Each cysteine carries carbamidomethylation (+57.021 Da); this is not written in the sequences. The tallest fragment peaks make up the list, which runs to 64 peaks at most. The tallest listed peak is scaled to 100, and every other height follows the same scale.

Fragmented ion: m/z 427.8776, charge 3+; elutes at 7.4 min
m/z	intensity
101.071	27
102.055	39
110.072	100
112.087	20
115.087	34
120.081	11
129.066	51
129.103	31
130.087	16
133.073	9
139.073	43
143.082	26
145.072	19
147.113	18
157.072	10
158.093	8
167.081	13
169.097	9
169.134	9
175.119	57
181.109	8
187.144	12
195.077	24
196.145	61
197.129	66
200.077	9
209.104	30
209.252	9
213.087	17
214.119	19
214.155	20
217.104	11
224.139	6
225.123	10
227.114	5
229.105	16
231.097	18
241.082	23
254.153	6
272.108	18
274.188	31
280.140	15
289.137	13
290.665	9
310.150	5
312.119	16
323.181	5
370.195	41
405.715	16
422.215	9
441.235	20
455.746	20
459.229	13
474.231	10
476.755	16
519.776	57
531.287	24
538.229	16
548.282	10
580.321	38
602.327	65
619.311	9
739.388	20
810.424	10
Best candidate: EEAAAAHAQEVR
P(correct): 99%
Modified residues: none; Formula: C52H84N18O20; Precursor error: +0.0 ppm; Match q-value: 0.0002; From protein: Rootletin (CROCC, Q5TZA2); Location: 1125-1136; Organism: Homo sapiens; Measured neutral mass: 1280.611 Da
Matched peaks:
* 175.119 = y1
* 274.188 = y2
* 531.287 = y4
* 602.327 = y5
* 739.388 = y6
* 370.195 = y6(2+)
* 810.424 = y7
* 405.715 = y7(2+)
* 441.235 = y8(2+)
* 476.755 = y9(2+)
* 158.093 = y1-NH3
* 241.082 = b2-H2O
* 312.119 = b3-H2O
* 102.055 = a1
* 231.097 = a2
* 214.119 = internal AAA
* 280.140 = internal AAH
* 101.071 = imm Q
* 110.072 = imm H
* 112.087 = imm R-NH3

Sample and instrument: Sample: Homo sapiens. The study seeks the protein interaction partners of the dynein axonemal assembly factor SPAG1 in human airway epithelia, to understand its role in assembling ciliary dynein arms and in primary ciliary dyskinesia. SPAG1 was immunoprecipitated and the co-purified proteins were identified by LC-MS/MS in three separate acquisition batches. Enzymatic digestion was performed using trypsin. The instrument was Q Exactive HF, and the fragmentation method was HCD.